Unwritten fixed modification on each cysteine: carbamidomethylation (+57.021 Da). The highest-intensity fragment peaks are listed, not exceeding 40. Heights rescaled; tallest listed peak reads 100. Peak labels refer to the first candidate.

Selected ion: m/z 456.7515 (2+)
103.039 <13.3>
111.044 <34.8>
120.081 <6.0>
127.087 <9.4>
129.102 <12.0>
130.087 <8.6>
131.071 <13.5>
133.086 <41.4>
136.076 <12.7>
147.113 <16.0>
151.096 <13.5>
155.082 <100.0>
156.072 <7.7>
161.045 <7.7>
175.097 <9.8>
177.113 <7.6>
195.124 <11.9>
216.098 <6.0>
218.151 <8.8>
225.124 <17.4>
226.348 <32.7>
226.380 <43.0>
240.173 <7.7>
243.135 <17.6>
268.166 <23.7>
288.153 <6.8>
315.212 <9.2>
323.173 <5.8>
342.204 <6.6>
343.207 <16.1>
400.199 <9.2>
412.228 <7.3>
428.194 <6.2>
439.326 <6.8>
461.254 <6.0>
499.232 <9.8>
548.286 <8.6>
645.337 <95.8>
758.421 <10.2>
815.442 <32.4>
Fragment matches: [(147.113, "y1"), (218.151, "y2"), (461.254, "y4"), (548.286, "y5"), (645.337, "y6"), (323.173, "y6^2+"), (758.421, "y7"), (815.442, "y8"), (155.082, "b2"), (268.166, "b3"), (129.102, "y1-H2O"), (130.087, "y1-NH3"), (127.087, "a2"), (240.173, "a3"), (428.194, "internal-PSGW"), (499.232, "internal-PSGWA")]
Likeliest peptide: PGLPSGWAK, probability 99%
Calculated mass: 911.4865 Da; Precursor mass error: +2.1 ppm; Protein match: Ubiquitin carboxyl-terminal hydrolase 8 (USP8, P40818); Protein's organism: Homo sapiens; Observed mass: 911.488 Da; Cleavage: one end was not made by the enzyme; Order not shown by the fragments: G6-W7

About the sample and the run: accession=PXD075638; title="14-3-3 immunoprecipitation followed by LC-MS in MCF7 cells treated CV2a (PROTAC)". The sample was sourced from Homo sapiens. Experimental condition: strain: MCF7; material: cells; extract: pan-14-3-3 immunoprecipitation. Digestion was done with trypsin. The instrument in this experiment was Orbitrap Exploris 480; ions were fragmented by HCD.